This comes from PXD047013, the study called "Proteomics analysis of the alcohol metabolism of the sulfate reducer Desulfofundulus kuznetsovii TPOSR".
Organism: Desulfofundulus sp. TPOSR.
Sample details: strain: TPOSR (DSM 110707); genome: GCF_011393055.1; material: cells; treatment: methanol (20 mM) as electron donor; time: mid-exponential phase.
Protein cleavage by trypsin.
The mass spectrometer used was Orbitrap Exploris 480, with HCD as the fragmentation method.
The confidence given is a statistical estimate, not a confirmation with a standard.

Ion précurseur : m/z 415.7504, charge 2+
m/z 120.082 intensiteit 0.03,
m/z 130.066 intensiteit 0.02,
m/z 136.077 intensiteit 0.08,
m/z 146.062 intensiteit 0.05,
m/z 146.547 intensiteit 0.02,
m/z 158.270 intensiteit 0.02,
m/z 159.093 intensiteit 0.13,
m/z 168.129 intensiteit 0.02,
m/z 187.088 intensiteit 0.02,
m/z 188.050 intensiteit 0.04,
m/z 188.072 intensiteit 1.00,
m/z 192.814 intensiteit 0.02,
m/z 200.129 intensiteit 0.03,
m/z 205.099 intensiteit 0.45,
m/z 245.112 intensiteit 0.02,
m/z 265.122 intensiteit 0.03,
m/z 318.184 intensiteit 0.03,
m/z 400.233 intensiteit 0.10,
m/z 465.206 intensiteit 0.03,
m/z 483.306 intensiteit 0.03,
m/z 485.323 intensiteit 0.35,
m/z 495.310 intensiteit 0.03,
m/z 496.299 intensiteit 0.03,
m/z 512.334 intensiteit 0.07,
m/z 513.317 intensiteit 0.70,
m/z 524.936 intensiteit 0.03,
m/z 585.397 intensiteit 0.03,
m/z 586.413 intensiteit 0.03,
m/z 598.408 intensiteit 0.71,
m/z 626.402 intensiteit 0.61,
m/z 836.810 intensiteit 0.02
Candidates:
1) TRAAIIW: 0.90
Molecular formula: C39H63N11O9
Matched intensity: 66%
Cleavages seen: 3 of 6
Protein match: Acetyl-coenzyme A synthetase (acs, A0A6N7ISH7)
Location: 142-148
Peptide ends: one end was not made by the enzyme
Residues the ladder does not order: T1-A4
Fragment assignments:
159.093  immonium W
187.088  y1-18
205.099  y1
318.184  y2
400.233  b4
485.323  a5
495.310  b5-18
513.317  b5
598.408  a6
626.402  b6